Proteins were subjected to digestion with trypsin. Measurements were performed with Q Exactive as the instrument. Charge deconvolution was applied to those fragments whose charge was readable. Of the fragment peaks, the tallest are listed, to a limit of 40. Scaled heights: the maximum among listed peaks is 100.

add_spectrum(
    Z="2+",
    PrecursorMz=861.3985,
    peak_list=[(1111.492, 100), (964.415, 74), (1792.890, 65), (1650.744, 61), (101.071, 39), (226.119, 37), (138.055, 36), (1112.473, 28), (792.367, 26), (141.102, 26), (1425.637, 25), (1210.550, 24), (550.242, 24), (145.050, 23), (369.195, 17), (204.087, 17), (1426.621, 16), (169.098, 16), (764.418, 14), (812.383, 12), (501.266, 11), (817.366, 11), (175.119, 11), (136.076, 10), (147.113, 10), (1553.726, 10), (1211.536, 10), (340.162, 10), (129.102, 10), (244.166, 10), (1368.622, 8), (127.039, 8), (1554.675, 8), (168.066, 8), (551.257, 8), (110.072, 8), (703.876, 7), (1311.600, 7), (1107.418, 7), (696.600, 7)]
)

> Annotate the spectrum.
{"imm(Q)": 101.071, "a2": 141.102, "b2": 169.098, "y1": 175.119, "int PQ": 226.119, "int PQGG": 340.162, "y4": 550.242, "y6": 792.367, "y15-17^2": 817.366, "y8": 964.415, "y9": 1111.492, "y10": 1210.550, "y11": 1311.600, "y12": 1368.622, "y13": 1425.637, "y15": 1650.744}

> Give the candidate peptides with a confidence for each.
{"APQGGTVFGDIESC[Carbamidomethyl]QR": "99%"}

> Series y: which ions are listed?
y1, y4, y6, y8, y9, y10, y11, y12, y13 and y15.